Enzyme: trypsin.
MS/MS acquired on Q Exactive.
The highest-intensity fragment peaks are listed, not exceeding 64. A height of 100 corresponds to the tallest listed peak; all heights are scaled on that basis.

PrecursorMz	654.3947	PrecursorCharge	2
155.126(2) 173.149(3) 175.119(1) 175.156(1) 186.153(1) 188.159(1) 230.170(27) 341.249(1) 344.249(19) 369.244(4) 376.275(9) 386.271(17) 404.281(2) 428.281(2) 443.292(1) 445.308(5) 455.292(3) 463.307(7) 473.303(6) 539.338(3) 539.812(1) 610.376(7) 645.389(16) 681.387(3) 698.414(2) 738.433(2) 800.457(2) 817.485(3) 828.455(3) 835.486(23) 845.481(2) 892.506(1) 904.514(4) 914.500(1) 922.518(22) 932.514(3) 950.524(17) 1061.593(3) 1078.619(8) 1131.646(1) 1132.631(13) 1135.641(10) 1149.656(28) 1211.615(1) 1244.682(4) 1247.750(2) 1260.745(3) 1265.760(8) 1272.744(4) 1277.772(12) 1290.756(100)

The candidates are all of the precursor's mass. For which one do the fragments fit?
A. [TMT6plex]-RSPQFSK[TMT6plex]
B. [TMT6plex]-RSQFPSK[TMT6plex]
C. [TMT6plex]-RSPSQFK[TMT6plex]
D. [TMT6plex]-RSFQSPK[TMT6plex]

Result: A, [TMT6plex]-RSPQFSK[TMT6plex]. Looking at matched b and y ions, we get 11 for A, 8 for B, 7 for C and 6 for D.

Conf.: 0.99
Annotated peaks: 376.275: y1, 463.307: y2, 610.376: y3, 738.433: y4, 835.486: y5, 922.518: y6, 386.271: b1, 473.303: b2, 698.414: b4, 845.481: b5, 932.514: b6, 904.514: y6-H2O, 455.292: b2-H2O, 681.387: b4-NH3, 828.455: b5-NH3, 914.500: b6-H2O, 445.308: a2, 817.485: a5, 645.389: prec-H2O²⁺, 230.170: whole tag